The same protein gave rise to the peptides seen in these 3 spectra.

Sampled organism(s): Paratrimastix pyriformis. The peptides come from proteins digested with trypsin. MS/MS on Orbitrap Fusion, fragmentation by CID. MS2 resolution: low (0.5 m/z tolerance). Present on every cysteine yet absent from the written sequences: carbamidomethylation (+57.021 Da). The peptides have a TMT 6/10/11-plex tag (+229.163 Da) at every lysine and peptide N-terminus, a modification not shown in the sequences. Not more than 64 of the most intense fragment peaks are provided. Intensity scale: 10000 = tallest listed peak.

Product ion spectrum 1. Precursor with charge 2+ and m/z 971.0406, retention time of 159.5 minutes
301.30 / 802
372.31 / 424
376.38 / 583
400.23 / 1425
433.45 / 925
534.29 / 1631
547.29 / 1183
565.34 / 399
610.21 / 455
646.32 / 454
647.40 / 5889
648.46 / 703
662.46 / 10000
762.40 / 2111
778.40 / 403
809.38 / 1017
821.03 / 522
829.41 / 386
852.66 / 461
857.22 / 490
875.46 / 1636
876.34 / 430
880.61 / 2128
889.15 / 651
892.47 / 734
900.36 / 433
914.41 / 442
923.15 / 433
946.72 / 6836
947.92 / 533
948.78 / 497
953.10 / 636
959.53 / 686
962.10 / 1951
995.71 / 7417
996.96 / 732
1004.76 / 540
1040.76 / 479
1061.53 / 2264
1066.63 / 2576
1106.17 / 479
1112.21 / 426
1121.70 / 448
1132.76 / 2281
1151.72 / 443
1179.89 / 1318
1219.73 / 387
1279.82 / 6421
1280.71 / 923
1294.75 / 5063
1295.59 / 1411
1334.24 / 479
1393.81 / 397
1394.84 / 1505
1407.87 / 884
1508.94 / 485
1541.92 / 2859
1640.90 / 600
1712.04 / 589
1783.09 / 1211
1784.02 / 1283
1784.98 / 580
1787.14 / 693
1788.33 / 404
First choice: AVFDFADALDITGK
Certainty: confident
Also possible: none
What each peak is:
| m/z | ion |
|---|---|
| 301.30 | b1 |
| 372.31 | a2 |
| 376.38 | y1 |
| 400.23 | b2 |
| 433.45 | y2 |
| 534.29 | y3 |
| 547.29 | b3 |
| 647.40 | y4 |
| 648.46 | y4 13C |
| 662.46 | b4 |
| 762.40 | y5 |
| 809.38 | b5 |
| 821.03 | y13²⁺ |
| 852.66 | a6 |
| 875.46 | y6 |
| 876.34 | y6 13C |
| 880.61 | b6 |
| 946.72 | y7 |
| 962.10 | parent-H2O²⁺ |
| 995.71 | b7 |
| 1061.53 | y8 |
| 1066.63 | b8 |
| 1132.76 | y9 |
| 1151.72 | a9 |
| 1179.89 | b9 |
| 1279.82 | y10 |
| 1280.71 | y10 13C |
| 1294.75 | b10 |
| 1295.59 | b10 13C |
| 1394.84 | y11 |
| 1407.87 | b11 |
| 1508.94 | b12 |
| 1541.92 | y12 |
| 1640.90 | y13 |

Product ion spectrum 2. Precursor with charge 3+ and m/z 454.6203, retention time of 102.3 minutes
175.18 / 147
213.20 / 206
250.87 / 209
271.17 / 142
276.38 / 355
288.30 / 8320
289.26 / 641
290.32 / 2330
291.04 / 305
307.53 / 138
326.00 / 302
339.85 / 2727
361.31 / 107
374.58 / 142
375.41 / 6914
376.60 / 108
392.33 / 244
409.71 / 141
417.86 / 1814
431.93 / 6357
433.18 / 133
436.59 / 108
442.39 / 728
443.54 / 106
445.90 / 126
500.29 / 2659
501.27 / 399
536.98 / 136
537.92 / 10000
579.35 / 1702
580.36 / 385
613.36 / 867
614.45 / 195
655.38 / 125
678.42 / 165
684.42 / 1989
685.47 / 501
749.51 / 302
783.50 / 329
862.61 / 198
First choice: VLHVAIPDLR
Certainty: confident
Also possible: none
What each peak is:
| m/z | ion |
|---|---|
| 250.87 | y4²⁺ |
| 288.30 | y2 |
| 290.32 | b3²⁺ |
| 339.85 | b4²⁺ |
| 375.41 | b5²⁺ |
| 392.33 | y7²⁺ |
| 431.93 | b6²⁺ |
| 442.39 | b2 |
| 443.54 | b2 13C |
| 500.29 | y4 |
| 501.27 | y4 13C |
| 537.92 | b8²⁺ |
| 579.35 | b3 |
| 580.36 | b3 13C |
| 613.36 | y5 |
| 614.45 | y5 13C |
| 684.42 | y6 |
| 685.47 | y6 13C |
| 749.51 | b5 |
| 783.50 | y7 |
| 862.61 | b6 |

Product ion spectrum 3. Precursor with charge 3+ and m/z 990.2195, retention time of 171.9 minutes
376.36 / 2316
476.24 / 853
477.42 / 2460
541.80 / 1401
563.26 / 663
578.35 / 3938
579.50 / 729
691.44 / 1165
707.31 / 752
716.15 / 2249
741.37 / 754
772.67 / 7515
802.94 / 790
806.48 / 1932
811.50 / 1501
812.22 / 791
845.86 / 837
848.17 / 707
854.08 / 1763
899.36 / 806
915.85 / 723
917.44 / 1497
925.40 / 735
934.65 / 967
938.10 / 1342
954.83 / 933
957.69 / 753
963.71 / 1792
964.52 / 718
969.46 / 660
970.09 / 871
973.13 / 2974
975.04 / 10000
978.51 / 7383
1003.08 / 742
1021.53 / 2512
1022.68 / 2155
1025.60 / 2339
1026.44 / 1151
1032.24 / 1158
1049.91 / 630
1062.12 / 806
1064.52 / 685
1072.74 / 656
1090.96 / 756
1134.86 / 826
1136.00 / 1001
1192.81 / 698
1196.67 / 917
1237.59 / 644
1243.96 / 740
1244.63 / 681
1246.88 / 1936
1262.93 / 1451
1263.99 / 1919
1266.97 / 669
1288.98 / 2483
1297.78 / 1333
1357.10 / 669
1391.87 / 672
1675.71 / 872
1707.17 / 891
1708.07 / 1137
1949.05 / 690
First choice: VLVNGVDVYQNLYQLSQDITTK
Certainty: confident
Also possible: none
What each peak is:
| m/z | ion |
|---|---|
| 376.36 | y1 |
| 477.42 | y2 |
| 578.35 | y3 |
| 579.50 | y3 13C |
| 691.44 | y4 |
| 716.15 | b11²⁺ |
| 772.67 | b12²⁺ |
| 806.48 | y5 |
| 811.50 | b6 |
| 854.08 | b13²⁺ |
| 934.65 | y6 |
| 963.71 | y14-H2O²⁺ |
| 1021.53 | y7 |
| 1025.60 | b8 |
| 1026.44 | b8 13C |
| 1237.59 | b20-H2O²⁺ |
| 1244.63 | y9-H2O |
| 1246.88 | b20²⁺ |
| 1263.99 | y20²⁺ |

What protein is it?
Uncharacterized protein (PAPYR_5319, A0ABQ8UHT7).

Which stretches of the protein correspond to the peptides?
AVFDFADALDITGK (75-88), VLVNGVDVYQNLYQLSQDITTK (265-286), VLHVAIPDLR (462-471).

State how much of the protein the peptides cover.
Of the 887 residues in the protein, the peptides cover 46, or 5%.